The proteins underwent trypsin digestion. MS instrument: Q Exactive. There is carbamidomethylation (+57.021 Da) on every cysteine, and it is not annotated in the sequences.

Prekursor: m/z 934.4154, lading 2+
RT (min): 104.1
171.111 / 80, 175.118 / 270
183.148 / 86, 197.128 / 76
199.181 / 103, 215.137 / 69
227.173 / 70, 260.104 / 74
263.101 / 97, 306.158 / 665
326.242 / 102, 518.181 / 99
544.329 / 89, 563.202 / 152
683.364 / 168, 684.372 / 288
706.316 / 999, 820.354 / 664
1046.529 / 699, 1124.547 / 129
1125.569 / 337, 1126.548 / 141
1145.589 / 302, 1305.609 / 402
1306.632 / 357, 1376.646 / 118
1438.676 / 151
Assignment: FDDNACVLLNPTSDMR
Estimated confidence: 99%
Mods: only the fixed ones | Molecular formula: C77H122N22O28S2 | Theoretical neutral mass: 1866.8240 Da | Precursor error: -4.2 ppm | Intensity explained: 70% | Bonds covered: 9 of 15 | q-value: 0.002 | Order not shown by the fragments: F1-D2, D3-N4, P11-D14
What each peak is:
175.12  y1
306.16  y2
706.32  y6
820.35  y7
1046.53  y9
1145.59  y10
1305.61  y11
1376.65  y12
263.10  b2
563.20  b5
199.18  internal LL-28
227.17  internal LL
260.10  internal CV
326.24  internal VLL